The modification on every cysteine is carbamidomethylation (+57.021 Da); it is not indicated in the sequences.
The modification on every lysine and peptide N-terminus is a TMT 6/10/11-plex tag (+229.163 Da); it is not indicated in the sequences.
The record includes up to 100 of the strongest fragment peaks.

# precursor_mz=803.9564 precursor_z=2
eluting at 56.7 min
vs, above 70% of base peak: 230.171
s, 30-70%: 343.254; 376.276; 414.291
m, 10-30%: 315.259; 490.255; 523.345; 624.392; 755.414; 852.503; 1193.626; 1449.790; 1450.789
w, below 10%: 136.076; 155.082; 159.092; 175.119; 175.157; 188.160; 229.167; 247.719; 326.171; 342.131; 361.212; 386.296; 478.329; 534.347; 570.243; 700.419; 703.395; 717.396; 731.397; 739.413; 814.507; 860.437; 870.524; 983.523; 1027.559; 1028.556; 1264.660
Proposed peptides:
  LAPEDLDTFK [99%]
Modifications: only the fixed ones | Chemical formula: C68[13C]8H121N13[15N]2O22 | Theoretical neutral mass: 1605.9020 Da | Mass error: -2.3 ppm | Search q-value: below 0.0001 | Protein match: MICOS complex subunit MIC60 (immt, Q6PFS4) | Location: 681-690 | Taxon: Danio rerio | Residues the ladder does not order: P3-D5
Ion assignments:
376.276: y1
523.345: y2
624.392: y3
739.413: y4
852.503: y5
1193.626: y8
1264.660: y9
343.254: b1
414.291: b2
755.414: b5
983.523: b7
315.259: a1
386.296: a2
342.131: internal PED
570.243: internal PEDLD
230.171: tag ion

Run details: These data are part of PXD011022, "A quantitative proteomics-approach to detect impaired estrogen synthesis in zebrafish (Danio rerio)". Derived from Danio rerio. Sample details: material: testis; time: 21 days exposure. The peptides result from digestion with trypsin. Which instrument? Q Exactive.